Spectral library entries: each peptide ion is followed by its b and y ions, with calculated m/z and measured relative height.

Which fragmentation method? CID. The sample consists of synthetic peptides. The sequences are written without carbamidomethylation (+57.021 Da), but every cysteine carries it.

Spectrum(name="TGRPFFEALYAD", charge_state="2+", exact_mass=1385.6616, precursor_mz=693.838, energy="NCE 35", mz=[205.082, 315.178, 368.145, 412.230, 418.208, 453.727, 481.229, 510.269, 552.266, 559.299, 591.801, 614.803, 627.319, 643.314, 681.309, 706.367, 828.377, 835.410, 906.447, 975.446, 1019.531, 1072.499, 1182.594, 1228.600, 1253.631, 1285.621], I=[2, 2, 9, 1, 1, 1, 3, 13, 2, 1, 75, 1, 100, 1, 2, 3, 1, 6, 8, 1, 36, 3, 12, 1, 1, 1], label=["y2", "b3", "y3", "b4", "b7 2+", "b8 2+", "y4", "b9 2+", "y5", "b5", "b10 2+", "y10 2+", "b11 2+", "y11 2+", "y6", "b6", "y7", "b7", "b8", "y8", "b9", "y9", "b10", "y10", "b11", "y11"])

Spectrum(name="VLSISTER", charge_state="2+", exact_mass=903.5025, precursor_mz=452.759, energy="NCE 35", mz=[175.119, 213.160, 300.192, 304.162, 346.682, 403.224, 405.209, 413.276, 492.241, 500.308, 601.356, 605.325, 692.357, 730.398, 805.441], I=[1, 30, 5, 2, 2, 1, 5, 4, 19, 2, 1, 7, 100, 1, 2], label=["y1", "b2", "b3", "y2", "y6 2+", "y7 2+", "y3", "b4", "y4", "b5", "b6", "y5", "y6", "b7", "y7"])

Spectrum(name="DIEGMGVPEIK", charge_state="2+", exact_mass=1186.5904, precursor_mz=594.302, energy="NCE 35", mz=[229.118, 260.197, 293.184, 321.695, 358.161, 387.215, 389.239, 415.182, 480.247, 486.292, 546.223, 585.361, 603.244, 642.382, 702.313, 773.423, 799.365, 830.444, 928.408, 959.487, 1041.492], I=[10, 2, 3, 1, 5, 1, 1, 4, 14, 100, 18, 53, 4, 39, 75, 6, 1, 17, 5, 23, 9], label=["b2", "y2", "y5 2+", "y6 2+", "b3", "y7 2+", "y3", "b4", "y9 2+", "y4", "b5", "y5", "b6", "y6", "b7", "y7", "b8", "y8", "b9", "y9", "b10"])

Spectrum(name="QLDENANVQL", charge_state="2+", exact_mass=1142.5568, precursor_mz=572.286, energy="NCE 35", mz=[242.150, 260.160, 357.177, 359.229, 473.272, 486.219, 544.309, 600.262, 658.352, 671.299, 785.342, 787.394, 884.411, 902.421, 1012.469, 1015.505], I=[27, 36, 7, 14, 20, 30, 66, 6, 25, 24, 100, 11, 68, 2, 23, 15], label=["b2", "y2", "b3", "y3", "y4", "b4", "y5", "b5", "y6", "b6", "b7", "y7", "b8", "y8", "b9", "y9"])

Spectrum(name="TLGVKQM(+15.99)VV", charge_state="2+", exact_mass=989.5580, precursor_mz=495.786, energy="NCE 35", mz=[215.139, 217.155, 272.160, 360.210, 364.190, 371.229, 387.713, 388.720, 437.247, 445.262, 499.324, 620.344, 627.382, 719.412, 774.418, 776.433, 873.486, 889.518], I=[26, 4, 6, 1, 1, 25, 16, 6, 100, 3, 1, 22, 2, 3, 15, 84, 8, 1], label=["b2", "y2", "b3", "y6 2+", "y3", "b4", "b7 2+", "y7 2+", "b8 2+", "y8 2+", "b5", "y5", "b6", "y6", "b7", "y7", "b8", "y8"])

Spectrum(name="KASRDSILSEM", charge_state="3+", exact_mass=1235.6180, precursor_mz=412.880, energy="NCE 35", mz=[144.089, 150.058, 200.139, 222.140, 279.101, 279.653, 287.171, 323.169, 366.133, 379.711, 443.272, 544.291, 554.769, 558.299, 592.301, 645.331, 679.333, 758.416, 794.360, 871.500, 958.532], I=[1, 34, 1, 1, 3, 3, 1, 1, 7, 9, 1, 100, 1, 1, 1, 1, 1, 1, 1, 1, 1], label=["b3 2+", "y1", "b2", "b4 2+", "y2", "b5 2+", "b3", "b6 2+", "y3", "b7 2+", "b4", "b10 2+", "y10 2+", "b5", "y5", "b6", "y6", "b7", "y7", "b8", "b9"])